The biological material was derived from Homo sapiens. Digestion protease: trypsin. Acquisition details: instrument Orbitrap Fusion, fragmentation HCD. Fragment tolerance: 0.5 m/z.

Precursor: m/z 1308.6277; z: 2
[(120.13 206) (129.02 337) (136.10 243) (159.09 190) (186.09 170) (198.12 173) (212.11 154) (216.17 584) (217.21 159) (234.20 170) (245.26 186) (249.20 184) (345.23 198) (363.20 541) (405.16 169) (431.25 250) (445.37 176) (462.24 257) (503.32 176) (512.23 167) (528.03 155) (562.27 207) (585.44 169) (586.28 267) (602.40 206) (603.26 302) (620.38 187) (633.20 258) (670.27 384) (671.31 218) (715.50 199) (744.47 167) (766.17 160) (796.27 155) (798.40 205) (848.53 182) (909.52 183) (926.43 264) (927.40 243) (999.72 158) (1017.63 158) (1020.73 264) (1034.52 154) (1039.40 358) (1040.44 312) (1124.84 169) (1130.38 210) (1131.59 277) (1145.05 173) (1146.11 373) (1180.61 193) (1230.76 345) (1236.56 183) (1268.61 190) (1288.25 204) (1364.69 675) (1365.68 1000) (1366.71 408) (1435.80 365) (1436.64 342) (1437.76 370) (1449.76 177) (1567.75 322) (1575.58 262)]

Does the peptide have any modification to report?
Negative.

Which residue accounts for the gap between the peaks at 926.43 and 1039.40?
For a gap of 112.97, the match is leucine or isoleucine (L/I), with residue mass 113.08.

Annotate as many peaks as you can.
234.20 y2 | 512.23 y4 | 670.27 y6 | 798.40 y7 | 926.43 y8 | 1039.40 y9 | 1364.69 y12 | 1435.80 y13 | 216.17 b2 | 363.20 b3 | 462.24 b4 | 620.38 b6 | 129.02 y1-H2O | 198.12 b2-H2O | 345.23 b3-H2O | 602.40 b6-H2O | 603.26 b6-NH3 | 120.13 imm(F) | 136.10 imm(Y) | 159.09 imm(W) | 671.31 y6 13C | 1436.64 y13 13C

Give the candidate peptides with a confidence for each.
NTFVGTPFWMAPEVIQQSAYDSK
Probability correct: 99%

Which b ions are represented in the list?
b2, b3, b4 and b6.

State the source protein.
Serine/threonine-protein kinase 26 (STK26, Q9P289), residues 177 to 199.

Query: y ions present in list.
y2, y4, y6, y7, y8, y9, y12 and y13.